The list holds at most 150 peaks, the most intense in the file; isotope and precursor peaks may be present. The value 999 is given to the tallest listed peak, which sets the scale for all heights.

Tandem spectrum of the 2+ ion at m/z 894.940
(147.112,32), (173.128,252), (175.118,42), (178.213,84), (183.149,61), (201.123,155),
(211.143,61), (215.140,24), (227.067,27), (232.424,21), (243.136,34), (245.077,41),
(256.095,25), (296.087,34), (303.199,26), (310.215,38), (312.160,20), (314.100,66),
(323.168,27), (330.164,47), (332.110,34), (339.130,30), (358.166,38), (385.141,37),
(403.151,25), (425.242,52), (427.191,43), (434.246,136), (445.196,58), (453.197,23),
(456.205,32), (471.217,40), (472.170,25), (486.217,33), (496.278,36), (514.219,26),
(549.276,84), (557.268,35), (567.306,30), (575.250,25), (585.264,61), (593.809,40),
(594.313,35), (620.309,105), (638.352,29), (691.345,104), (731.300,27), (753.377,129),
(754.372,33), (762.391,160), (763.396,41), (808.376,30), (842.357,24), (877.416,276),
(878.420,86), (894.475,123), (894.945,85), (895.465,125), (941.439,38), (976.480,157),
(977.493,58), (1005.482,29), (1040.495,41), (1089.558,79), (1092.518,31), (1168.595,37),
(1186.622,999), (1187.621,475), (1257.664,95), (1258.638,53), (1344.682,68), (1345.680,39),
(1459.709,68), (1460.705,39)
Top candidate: SLEDSAPLVDAAADMGVK
Conf.: 0.99
Modified residues: none | Formula: C75H125N19O29S | Share of listed intensity explained: 76% | From protein: Uncharacterized protein (I4F81_000227, A0ACC3BI61) | Precursor neutral mass: 1787.865 Da
Peak identities: 1186.62 y12; 1187.62 y12 isotope; 877.42 y9; 173.13 a2; 762.39 y8; 976.48 y10; 201.12 b2; 434.25 y4; 620.31 y6; 691.35 y7; 1257.66 y13; 878.42 y9 isotope; 894.95 parent^2; 549.28 y5; 1089.56 y11; 1344.68 y14; 1459.71 y15; 314.10 int. EDS-H2O; 585.26 b6-H2O; 183.15 int. PL-CO; 211.14 int. PL; 445.20 b4; 425.24 int. PLVD; 330.16 b3; 427.19 b4-H2O; 245.08 int. ED; 763.40 y8 isotope; 593.81 y12^2; 1345.68 y14 isotope; 1460.71 y15 isotope; 310.22 int. PLV; 1168.60 y12-H2O; 496.28 int. PLVDA; 594.31 y12^2 isotope; 332.11 int. EDS; 243.14 int. LE; 147.11 y1; 227.07 int. ED-H2O; 303.20 y3; 514.22 b5-H2O; 215.14 int. LE-CO; 312.16 b3-H2O

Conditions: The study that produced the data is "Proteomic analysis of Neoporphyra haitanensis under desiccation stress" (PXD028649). Organism: Pyropia haitanensis. Sample conditions: material: thalli; treatment: hydrated (control). Cleavage enzyme: trypsin. The mass spectrometer used was Orbitrap Fusion Lumos, with HCD as the fragmentation method.